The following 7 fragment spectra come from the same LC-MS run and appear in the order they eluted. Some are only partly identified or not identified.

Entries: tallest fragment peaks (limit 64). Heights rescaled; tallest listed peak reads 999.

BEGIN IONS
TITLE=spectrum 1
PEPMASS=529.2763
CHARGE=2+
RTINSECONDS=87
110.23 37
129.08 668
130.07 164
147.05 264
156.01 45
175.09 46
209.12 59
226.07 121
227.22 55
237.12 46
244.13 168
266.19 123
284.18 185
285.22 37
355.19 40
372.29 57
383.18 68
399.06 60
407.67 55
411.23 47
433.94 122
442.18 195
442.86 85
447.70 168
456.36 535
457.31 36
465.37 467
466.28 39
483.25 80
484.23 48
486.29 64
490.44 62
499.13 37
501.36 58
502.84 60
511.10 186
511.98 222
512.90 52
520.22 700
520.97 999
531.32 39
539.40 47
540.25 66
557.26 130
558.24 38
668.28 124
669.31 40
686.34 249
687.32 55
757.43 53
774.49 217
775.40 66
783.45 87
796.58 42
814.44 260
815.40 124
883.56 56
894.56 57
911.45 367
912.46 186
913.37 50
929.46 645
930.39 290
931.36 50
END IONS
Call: KDKEACVHK
P(correct): 99%
Also possible: none
Assigned peaks:
- 110.23: Imm-H
- 129.08: y1-H2O
- 147.05: y1
- 226.07: b2-H2O
- 244.13: b2
- 266.19: y2-H2O
- 284.18: y2
- 355.19: b3-NH3
- 372.29: b3
- 383.18: y3
- 456.36: b8²⁺ or y8-H2O²⁺
- 465.37: y8²⁺
- 483.25: b4-H2O
- 486.29: y4
- 501.36: b4
- 520.22: p-H2O²⁺
- 540.25: y5-NH3
- 557.26: y5
- 558.24: y5+i
- 668.28: y6-H2O
- 686.34: y6
- 687.32: y6+i
- 757.43: b7-NH3
- 774.49: b7
- 775.40: b7+i
- 814.44: y7
- 815.40: y7+i
- 911.45: b8
- 929.46: y8
- 930.39: y8+i

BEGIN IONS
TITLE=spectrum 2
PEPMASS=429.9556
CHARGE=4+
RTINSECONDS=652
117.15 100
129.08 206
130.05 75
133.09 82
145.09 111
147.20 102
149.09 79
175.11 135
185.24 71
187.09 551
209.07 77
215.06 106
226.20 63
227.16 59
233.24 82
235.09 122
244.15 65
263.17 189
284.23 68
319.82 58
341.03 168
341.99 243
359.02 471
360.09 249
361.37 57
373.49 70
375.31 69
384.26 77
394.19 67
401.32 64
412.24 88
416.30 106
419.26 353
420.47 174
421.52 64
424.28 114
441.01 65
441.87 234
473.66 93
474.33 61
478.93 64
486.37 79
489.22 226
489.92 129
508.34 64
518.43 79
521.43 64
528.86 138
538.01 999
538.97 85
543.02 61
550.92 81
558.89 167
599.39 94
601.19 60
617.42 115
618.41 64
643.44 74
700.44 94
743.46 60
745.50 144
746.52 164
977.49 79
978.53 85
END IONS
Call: SGSC[+57.0215]AHPHHQ[+0.9840]VVPFR
P(correct): 35%
Also possible: none
Assigned peaks:
- 145.09: b2
- 175.11: y1
- 341.03: y8³⁺
- 401.32: y3-H2O
- 419.26: y3
- 486.37: b9²⁺
- 518.43: y4
- 538.01: y14-H2O³⁺
- 550.92: b10²⁺
- 599.39: y5-H2O
- 617.42: y5
- 743.46: y12²⁺
- 746.52: y6

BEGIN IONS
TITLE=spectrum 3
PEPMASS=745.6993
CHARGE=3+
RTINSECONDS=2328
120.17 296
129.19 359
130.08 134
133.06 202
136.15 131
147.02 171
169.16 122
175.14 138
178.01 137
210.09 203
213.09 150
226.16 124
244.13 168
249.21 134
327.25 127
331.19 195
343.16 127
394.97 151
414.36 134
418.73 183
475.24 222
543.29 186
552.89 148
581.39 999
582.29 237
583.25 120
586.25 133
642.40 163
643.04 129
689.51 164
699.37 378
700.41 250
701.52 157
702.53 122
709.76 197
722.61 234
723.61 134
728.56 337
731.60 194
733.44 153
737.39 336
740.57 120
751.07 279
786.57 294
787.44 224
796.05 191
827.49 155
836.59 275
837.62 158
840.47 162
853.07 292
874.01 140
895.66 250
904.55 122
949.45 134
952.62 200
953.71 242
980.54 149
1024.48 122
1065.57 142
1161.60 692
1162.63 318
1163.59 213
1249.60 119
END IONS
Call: LGC[+57.0215]SLNQ[+0.9840]NSVPDIHGVEAPAR
P(correct): 20%
Also possible: LGC[+57.0215]SLNQN[+0.9840]SVPDIHGVEAPAR (10%); LGC[+57.0215]SLN[+0.9840]QNSVPDIHGVEAPAR (5%)
The doubt is over which residue is modified.
Assigned peaks, assuming the first:
- 175.14: y1
- 331.19: b3
- 343.16: y3
- 414.36: y4
- 418.73: y8²⁺
- 475.24: y9²⁺
- 543.29: y5
- 581.39: y11²⁺
- 586.25: b11²⁺
- 642.40: y6
- 699.37: y7
- 731.60: y14²⁺
- 796.05: y15²⁺
- 836.59: y8
- 837.62: y8+i
- 853.07: y16²⁺
- 949.45: y9
- 1161.60: y11
- 1162.63: y11+i

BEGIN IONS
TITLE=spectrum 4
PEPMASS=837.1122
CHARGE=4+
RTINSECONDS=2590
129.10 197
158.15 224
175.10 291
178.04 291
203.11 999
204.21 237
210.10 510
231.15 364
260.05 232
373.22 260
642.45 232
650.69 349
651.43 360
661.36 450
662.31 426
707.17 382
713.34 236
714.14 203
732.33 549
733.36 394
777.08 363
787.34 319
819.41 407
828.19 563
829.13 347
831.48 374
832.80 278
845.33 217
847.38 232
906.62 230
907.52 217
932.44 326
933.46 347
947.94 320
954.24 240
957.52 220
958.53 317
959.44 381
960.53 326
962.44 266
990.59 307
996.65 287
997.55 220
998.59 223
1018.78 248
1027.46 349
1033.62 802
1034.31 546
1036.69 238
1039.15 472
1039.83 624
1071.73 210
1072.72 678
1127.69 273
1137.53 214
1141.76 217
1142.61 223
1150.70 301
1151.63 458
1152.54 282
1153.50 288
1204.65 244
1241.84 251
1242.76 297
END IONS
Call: MVQ[+0.9840]EQ[+0.9840]C[+57.0215]C[+57.0215]HSQLEELHC[+57.0215]ATGISLANEQDR
P(correct): 35%
Also possible: MVQ[+0.9840]EQC[+57.0215]C[+57.0215]HSQ[+0.9840]LEELHC[+57.0215]ATGISLANEQDR (20%); MVQEQ[+0.9840]C[+57.0215]C[+57.0215]HSQ[+0.9840]LEELHC[+57.0215]ATGISLANEQDR (20%); MVQEQ[+0.9840]C[+57.0215]C[+57.0215]HSQLEELHC[+57.0215]ATGISLANEQDR at M+1 (5%)
Assigned peaks, assuming the first:
- 158.15: y1-NH3
- 175.10: y1
- 203.11: a2
- 231.15: b2
- 661.36: y5
- 732.33: y6
- 831.48: b13²⁺
- 832.80: p-H2O⁴⁺
- 845.33: y7
- 932.44: y8
- 1036.69: b16²⁺
- 1039.15: y26³⁺
- 1204.65: y21²⁺

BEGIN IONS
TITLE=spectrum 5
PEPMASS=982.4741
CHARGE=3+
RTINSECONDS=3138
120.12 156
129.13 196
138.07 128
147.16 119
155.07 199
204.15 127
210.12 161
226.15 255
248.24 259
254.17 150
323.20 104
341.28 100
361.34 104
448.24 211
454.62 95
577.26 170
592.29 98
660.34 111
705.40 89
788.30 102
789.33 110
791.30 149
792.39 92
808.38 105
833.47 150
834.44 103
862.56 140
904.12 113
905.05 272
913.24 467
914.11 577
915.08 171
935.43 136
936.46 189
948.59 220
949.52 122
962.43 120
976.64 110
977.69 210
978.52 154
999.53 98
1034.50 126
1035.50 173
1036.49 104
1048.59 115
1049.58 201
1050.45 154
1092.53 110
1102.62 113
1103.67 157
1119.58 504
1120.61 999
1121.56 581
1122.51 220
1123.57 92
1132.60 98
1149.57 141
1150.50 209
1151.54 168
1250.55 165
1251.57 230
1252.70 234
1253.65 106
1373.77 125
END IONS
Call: KLSENTDFLAPGVSSFTDSN[+0.9840]QQESITK at M+1
P(correct): 60%
Also possible: KLSENTDFLAPGVSSFTDSNQ[+0.9840]QESITK at M+1 (20%)
Assigned peaks, assuming the first:
- 120.12: Imm-F
- 129.13: y1-H2O
- 147.16: y1
- 248.24: y2
- 361.34: y3
- 448.24: y4
- 577.26: y5
- 705.40: y6
- 788.30: b7
- 833.47: y7
- 834.44: y7+i
- 913.24: y17²⁺
- 935.43: b8
- 948.59: y8
- 949.52: y8+i
- 1035.50: y9
- 1036.49: y9+i
- 1048.59: b9
- 1119.58: b10
- 1120.61: b21²⁺
- 1150.50: y10
- 1151.54: y10+i
- 1251.57: y11

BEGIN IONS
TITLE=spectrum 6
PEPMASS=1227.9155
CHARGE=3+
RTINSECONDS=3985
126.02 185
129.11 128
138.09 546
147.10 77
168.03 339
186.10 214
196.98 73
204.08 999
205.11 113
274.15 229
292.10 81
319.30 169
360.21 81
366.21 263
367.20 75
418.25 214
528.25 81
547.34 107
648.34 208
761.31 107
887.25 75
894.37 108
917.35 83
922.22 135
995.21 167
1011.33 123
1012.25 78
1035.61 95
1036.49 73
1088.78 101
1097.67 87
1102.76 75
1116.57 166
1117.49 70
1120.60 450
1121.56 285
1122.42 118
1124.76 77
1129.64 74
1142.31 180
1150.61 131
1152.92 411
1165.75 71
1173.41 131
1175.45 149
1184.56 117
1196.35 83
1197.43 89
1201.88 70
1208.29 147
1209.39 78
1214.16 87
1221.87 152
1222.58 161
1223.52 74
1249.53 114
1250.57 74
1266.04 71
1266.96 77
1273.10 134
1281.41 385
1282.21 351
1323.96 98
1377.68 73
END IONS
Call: GTVC[+57.0215]FYGHLDVQPADRGDGWLTDPYVLTEVDGK at M+1
P(correct): 90%
Also possible: none
Assigned peaks:
- 129.11: y1-H2O
- 147.10: y1
- 186.10: y2-H2O
- 204.08: y2
- 319.30: y3
- 418.25: y4 or b4
- 547.34: y5
- 648.34: y6
- 761.31: y7
- 894.37: a8
- 922.22: b8
- 995.21: b18²⁺
- 1011.33: y18²⁺
- 1035.61: b9
- 1036.49: b9+i
- 1088.78: y29³⁺ or b29³⁺
- 1102.76: y10-H2O
- 1116.57: b20²⁺
- 1120.60: y10
- 1121.56: y10+i
- 1150.61: b10
- 1152.92: y21²⁺
- 1173.41: b21²⁺
- 1221.87: p-H2O³⁺
- 1249.53: b11
- 1250.57: b11+i
- 1266.04: y23²⁺
- 1281.41: b23²⁺
- 1323.96: y24²⁺
- 1377.68: b12

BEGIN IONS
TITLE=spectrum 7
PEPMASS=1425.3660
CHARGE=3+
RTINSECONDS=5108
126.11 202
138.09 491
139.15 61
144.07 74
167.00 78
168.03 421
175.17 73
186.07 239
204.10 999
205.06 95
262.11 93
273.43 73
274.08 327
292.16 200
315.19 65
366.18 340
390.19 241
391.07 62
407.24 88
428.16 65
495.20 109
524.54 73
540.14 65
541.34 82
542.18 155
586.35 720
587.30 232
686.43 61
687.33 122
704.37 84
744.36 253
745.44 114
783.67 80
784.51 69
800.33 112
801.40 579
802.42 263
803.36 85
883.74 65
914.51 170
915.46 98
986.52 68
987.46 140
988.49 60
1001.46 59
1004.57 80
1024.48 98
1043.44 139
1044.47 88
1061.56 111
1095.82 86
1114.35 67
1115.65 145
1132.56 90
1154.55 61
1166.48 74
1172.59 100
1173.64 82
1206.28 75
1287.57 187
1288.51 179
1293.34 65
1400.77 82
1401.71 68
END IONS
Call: QGQ[+0.9840]IIYNWQGAQSTQDEVAASAILTAQLDEELGGTPVQSR
P(correct): 90%
Also possible: Q[+0.9840]GQIIYNWQGAQSTQDEVAASAILTAQLDEELGGTPVQSR (5%)
The doubt is over which residue is modified.
Assigned peaks, assuming the first:
- 168.03: b2-H2O
- 175.17: y1
- 186.07: b2
- 262.11: y2
- 315.19: b3
- 390.19: y3
- 391.07: y3+i
- 428.16: b4
- 541.34: b5
- 586.35: y5
- 587.30: y5+i
- 686.43: b6-H2O
- 687.33: y6
- 704.37: b6
- 744.36: y7
- 745.44: y7+i
- 800.33: b7-H2O or y15²⁺
- 801.40: y8
- 802.42: y8+i
- 914.51: y9
- 915.46: y9+i
- 986.52: b8-H2O
- 987.46: b8-NH3
- 988.49: b8-NH3+i
- 1004.57: b8
- 1024.48: b18²⁺
- 1043.44: y10
- 1044.47: y10+i
- 1095.82: b20²⁺
- 1114.35: y22²⁺
- 1132.56: b9
- 1172.59: y11
- 1173.64: y11+i
- 1287.57: y12
- 1288.51: y12+i
- 1400.77: y13
- 1401.71: y13+i

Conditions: The analysed material came from Homo sapiens. The sample: material: cerebrospinal fluid. Digestion was done with trypsin. The instrument was Orbitrap Fusion Lumos, and the fragmentation method was HCD. Fragments were measured at unit resolution, so match them within 0.5 m/z.